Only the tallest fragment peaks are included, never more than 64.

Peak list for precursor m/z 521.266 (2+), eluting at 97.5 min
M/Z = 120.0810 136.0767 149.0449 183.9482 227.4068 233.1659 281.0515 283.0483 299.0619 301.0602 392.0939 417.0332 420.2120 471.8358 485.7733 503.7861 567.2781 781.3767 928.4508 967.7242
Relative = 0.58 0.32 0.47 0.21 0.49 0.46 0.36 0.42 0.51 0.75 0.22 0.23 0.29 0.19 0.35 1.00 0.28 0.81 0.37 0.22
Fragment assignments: 120.08 [immonium F]; 233.17 [a2]; 420.21 [y4]; 567.28 [y5]; 781.38 [y7]; 928.45 [y8]
Call: LFDVFSGEK (confidence 99%)
Calculated mass: 1040.5179 Da
Intensity explained: 33%
Bonds covered: 4 of 8
Source protein: Phenylalanine--tRNA ligase beta subunit (pheT, Q97S34)

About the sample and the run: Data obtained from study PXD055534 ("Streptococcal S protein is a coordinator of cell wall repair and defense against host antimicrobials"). The material is from Streptococcus pneumoniae D39. Conditions of this sample: strain: D39; material: cell lysate; medium: C+Y medium; time: exponential phase (OD600 0.2); extract: GFP-Trap pull-down. Proteins were subjected to digestion with trypsin. The spectra were recorded on Orbitrap Exploris 480.